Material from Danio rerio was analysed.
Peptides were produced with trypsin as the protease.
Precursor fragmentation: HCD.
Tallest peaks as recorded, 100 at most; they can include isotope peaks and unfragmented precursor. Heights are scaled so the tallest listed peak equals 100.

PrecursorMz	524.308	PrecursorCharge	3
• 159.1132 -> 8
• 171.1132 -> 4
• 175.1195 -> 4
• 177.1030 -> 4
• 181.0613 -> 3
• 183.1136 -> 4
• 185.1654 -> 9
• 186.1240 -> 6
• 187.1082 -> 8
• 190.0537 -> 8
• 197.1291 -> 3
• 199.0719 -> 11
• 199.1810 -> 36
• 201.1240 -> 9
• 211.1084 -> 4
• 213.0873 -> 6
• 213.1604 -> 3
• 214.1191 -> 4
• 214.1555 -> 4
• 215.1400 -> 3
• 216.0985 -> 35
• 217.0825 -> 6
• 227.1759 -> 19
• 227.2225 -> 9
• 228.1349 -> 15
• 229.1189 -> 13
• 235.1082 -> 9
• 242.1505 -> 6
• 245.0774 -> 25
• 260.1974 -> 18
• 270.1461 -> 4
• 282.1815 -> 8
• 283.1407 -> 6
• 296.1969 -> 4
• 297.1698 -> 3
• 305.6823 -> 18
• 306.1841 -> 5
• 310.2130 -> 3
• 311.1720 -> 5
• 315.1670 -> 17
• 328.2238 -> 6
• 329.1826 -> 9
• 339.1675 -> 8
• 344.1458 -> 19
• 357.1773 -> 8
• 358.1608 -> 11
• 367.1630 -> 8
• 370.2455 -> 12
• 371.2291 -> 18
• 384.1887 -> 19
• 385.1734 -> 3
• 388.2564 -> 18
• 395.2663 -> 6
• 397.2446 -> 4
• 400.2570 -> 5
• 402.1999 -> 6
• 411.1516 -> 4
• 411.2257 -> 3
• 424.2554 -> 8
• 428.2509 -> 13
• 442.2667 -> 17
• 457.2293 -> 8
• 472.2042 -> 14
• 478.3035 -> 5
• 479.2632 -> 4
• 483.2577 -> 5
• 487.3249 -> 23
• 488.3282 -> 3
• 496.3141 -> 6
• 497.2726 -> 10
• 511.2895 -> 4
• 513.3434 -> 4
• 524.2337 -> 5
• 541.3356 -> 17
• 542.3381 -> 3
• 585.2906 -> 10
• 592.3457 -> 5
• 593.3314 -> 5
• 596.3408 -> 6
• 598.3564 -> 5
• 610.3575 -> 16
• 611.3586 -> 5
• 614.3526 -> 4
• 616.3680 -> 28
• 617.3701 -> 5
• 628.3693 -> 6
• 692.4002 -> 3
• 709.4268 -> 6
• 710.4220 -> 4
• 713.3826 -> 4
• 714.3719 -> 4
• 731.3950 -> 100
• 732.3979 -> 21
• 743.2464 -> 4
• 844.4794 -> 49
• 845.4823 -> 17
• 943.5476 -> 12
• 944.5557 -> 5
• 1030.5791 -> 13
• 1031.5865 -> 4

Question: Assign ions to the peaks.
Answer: 159.1132 is internal-VS-CO, 185.1654 is internal-VI-CO, 186.1240 is internal-NV-CO, 187.1082 is internal-VS, 197.1291 is internal-IT-H2O, 199.1810 is a2, 201.1240 is internal-ID-CO, 213.1604 is internal-VI, 214.1191 is internal-NV, 214.1555 is internal-QL-CO, 215.1400 is internal-IT, 216.0985 is internal-TN, 217.0825 is internal-DE-CO, 227.1759 is b2, 228.1349 is internal-VQ, 229.1189 is internal-ID, 242.1505 is internal-QL, 245.0774 is internal-DE, 260.1974 is y2, 310.2130 is b3-H2O, 311.1720 is internal-ITN-H2O, 315.1670 is internal-TNV, 328.2238 is b3, 329.1826 is internal-ITN, 339.1675 is internal-EVQ-H2O, 344.1458 is internal-DEV, 357.1773 is internal-EVQ, 358.1608 is internal-IDE, 370.2455 is y3-H2O, 371.2291 is y3-NH3, 388.2564 is y3, 402.1999 is internal-TNVS, 424.2554 is b4-H2O, 428.2509 is internal-ITNV, 442.2667 is b4, 457.2293 is internal-VIDE, 472.2042 is internal-DEVQ, 487.3249 is y4, 488.3282 is y4 isotope, 513.3434 is a5, 541.3356 is b5, 542.3381 is b5 isotope, 598.3564 is y5-H2O, 610.3575 is b6-H2O, 611.3586 is b6-H2O isotope, 616.3680 is y5, 617.3701 is y5 isotope, 628.3693 is b6, 709.4268 is b7-H2O, 713.3826 is y6-H2O, 714.3719 is y6-NH3, 731.3950 is y6, 732.3979 is y6 isotope, 844.4794 is y7, 845.4823 is y7 isotope, 943.5476 is y8, 944.5557 is y8 isotope, 1030.5791 is y9, 1031.5865 is y9 isotope

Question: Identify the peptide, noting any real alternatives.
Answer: IITNVSVIDEVQLK, 0.99

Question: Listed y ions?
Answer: y2, y3, y4, y5, y6, y7, y8 and y9.

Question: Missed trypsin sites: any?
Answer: Missed sites: 0.